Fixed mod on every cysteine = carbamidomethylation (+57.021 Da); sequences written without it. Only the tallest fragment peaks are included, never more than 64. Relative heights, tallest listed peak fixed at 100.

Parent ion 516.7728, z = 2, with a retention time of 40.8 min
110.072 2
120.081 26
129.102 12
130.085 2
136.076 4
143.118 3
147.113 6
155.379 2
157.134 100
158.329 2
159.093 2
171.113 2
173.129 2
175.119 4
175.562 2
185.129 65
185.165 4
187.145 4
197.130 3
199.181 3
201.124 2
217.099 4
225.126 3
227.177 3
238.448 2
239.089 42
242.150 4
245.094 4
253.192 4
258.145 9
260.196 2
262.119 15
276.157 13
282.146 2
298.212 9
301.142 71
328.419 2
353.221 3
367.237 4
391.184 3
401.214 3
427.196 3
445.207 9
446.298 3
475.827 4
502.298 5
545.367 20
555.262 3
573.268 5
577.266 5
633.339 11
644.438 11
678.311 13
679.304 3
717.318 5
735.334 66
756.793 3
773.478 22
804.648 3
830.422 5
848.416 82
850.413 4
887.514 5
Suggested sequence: ALLGTWDEK
P(correct): 0.99
Also possible: n/a
Elemental formula: C47H73N11O15
Monoisotopic mass: 1031.5288 Da
Error: +2.2 ppm
Intensity explained: 54%
Cleavages seen: 7 of 8
Protein match: Oxysterol-binding protein 1 (OSBP, P22059)
Residues: 641-649
Organism: Homo sapiens
Neutral mass: 1031.531 Da
Peak identities: 129.10 = y1-H2O; 130.09 = y1-NH3; 143.12 = internal LG-CO; 147.11 = y1; 157.13 = a2; 159.09 = Imm-W; 171.11 = internal LG; 185.13 = b2; 199.18 = internal LL-CO; 227.18 = internal LL; 258.15 = y2-H2O; 276.16 = y2; 298.21 = b3; 391.18 = y3; 577.27 = y4; 678.31 = y5; 717.32 = y6-H2O; 735.33 = y6; 848.42 = y7

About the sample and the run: Derived from Homo sapiens. Ion dissociation was performed by HCD.